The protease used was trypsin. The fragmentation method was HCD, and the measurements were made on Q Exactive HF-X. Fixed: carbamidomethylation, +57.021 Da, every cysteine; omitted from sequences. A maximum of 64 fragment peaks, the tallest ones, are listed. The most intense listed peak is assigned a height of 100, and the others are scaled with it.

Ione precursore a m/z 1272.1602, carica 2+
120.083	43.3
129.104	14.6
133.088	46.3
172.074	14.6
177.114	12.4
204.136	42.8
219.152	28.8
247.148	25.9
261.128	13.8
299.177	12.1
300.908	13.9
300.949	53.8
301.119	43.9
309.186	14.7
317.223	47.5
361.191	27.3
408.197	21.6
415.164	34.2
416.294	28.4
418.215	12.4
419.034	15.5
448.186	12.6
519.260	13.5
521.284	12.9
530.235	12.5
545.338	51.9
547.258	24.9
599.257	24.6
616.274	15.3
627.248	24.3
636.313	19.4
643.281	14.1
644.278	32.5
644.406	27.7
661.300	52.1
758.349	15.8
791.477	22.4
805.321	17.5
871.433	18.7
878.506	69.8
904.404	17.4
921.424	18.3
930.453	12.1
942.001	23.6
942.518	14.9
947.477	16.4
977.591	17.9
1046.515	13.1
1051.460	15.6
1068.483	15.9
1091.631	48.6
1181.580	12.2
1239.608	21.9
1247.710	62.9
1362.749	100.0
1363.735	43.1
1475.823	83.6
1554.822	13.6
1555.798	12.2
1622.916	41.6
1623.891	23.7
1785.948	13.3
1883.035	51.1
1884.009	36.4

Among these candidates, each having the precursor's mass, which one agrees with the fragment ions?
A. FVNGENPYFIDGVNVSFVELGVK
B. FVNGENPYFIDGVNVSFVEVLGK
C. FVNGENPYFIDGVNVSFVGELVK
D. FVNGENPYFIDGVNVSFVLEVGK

Option B. Matched b and y ions per candidate: 20 for A, 22 for B, 19 for C and 20 for D.

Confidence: secure, 99%
Fragment ions: 204.136 is y2; 317.223 is y3; 416.294 is y4; 545.338 is y5; 644.406 is y6; 791.477 is y7; 878.506 is y8; 977.591 is y9; 1091.631 is y10; 1247.710 is y12; 1362.749 is y13; 1475.823 is y14; 1622.916 is y15; 1785.948 is y16; 1883.035 is y17; 942.001 is y17 2+; 247.148 is b2; 361.191 is b3; 418.215 is b4; 547.258 is b5; 661.300 is b6; 758.349 is b7; 921.424 is b8; 1068.483 is b9; 1181.580 is b10; 129.104 is y1-H2O; 530.235 is b5-NH3; 643.281 is b6-H2O; 644.278 is b6-NH3; 904.404 is b8-NH3; 1051.460 is b9-NH3; 219.152 is a2; 519.260 is a5; 172.074 is int NG; 261.128 is int PY; 301.119 is int NGE; 408.197 is int PYF; 415.164 is int NGEN; 521.284 is int PYFI; 636.313 is int PYFID; 120.083 is F immonium